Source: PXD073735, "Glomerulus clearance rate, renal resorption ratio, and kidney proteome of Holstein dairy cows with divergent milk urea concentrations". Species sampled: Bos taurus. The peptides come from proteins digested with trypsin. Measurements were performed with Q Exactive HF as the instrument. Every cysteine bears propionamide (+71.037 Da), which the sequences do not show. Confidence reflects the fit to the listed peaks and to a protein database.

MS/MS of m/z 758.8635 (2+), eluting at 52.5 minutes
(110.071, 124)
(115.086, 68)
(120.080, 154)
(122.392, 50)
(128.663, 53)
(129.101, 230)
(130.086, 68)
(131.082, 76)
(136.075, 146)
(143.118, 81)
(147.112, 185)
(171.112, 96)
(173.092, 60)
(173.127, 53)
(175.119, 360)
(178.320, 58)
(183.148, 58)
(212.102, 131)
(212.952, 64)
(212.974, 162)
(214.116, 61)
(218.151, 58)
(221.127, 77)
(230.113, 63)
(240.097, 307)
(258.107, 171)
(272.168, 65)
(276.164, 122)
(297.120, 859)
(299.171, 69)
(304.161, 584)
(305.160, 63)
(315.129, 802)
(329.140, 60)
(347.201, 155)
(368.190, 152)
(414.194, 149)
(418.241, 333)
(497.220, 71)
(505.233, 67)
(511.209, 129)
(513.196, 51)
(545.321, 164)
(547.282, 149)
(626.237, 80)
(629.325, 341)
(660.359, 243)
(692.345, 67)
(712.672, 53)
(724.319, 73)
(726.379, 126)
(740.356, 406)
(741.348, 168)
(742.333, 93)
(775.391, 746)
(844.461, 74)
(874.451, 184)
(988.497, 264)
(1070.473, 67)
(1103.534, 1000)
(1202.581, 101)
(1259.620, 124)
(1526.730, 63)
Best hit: [Formyl]-AGTGVDNVDLEAATR
How sure: 85%
Also possible: none
PTMs: formylation on the N-terminus
Formula: C61H101N19O26
Theoretical neutral mass: 1515.7165 Da
Cleavages seen: 12 of 14
Protein match: D-3-phosphoglycerate dehydrogenase (PHGDH, Q5EAD2)
Location: 76-90
Taxon: Bos taurus
Residues whose order the peaks leave open: A1-T3
Peaks accounted for: y1 175.119, y2 276.164, y3 347.201, y4 418.241, y5 547.282, y6 660.359, y7 775.391, y8 874.451, y9 988.497, y10 1103.534, y11 1202.581, y12 1259.620, b3 258.107, b4 315.129, b5 414.194, b8 742.333, b3-H2O 240.097, b4-H2O 297.120, b6-H2O 511.209, b7-NH3 626.237, b8-H2O 724.319, a3 230.113, int. AT 173.092, int. NV 214.116